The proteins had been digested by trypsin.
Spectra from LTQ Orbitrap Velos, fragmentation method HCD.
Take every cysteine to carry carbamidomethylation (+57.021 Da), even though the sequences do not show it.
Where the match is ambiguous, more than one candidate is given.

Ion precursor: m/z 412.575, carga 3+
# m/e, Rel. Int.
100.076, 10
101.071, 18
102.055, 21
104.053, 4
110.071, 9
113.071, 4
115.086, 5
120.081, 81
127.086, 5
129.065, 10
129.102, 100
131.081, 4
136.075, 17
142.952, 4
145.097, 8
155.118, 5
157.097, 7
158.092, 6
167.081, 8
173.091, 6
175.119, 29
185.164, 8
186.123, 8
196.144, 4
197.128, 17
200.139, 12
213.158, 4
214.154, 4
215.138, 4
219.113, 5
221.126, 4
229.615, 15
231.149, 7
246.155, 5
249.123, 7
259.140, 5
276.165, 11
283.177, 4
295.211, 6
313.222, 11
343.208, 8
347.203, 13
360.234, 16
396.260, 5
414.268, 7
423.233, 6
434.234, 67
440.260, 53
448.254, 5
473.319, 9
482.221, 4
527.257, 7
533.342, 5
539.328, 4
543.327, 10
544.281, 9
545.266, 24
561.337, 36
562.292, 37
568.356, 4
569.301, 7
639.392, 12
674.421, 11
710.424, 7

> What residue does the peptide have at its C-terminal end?
Arginine, symbol R.

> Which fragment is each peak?
120.081 [imm(F)]; 434.234 [y4]; 562.292 [y5]; 561.337 [b5]; 175.119 [y1]; 545.266 [y5-NH3]; 101.071 [imm(Q)]; 197.128 [int(IT-H2O)]; 347.203 [y3]; 200.139 [b2]; 313.222 [b3]; 674.421 [b6]; 276.165 [y2]; 543.327 [b5-H2O]; 544.281 [y5-H2O]; 414.268 [b4]; 249.123 [int(TF)]; 295.211 [b3-H2O]; 158.092 [y1-NH3]; 533.342 [a5]; 396.260 [b4-H2O]; 259.140 [y2-NH3]; 221.126 [int(TF-CO)]; 215.138 [int(IT)]

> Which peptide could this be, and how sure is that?
* KAITFLQSATR (confidence 99%)
Likely co-fragmented peptide: ATGKGFVEFAAKPPAR, charge 4, m/z 412.48; its peaks: 173.091 [b2]; 246.155 [y2]; 343.208 [y3]; 440.260 [y4]; 568.356 [y5]; 639.392 [y6]; 710.424 [y7]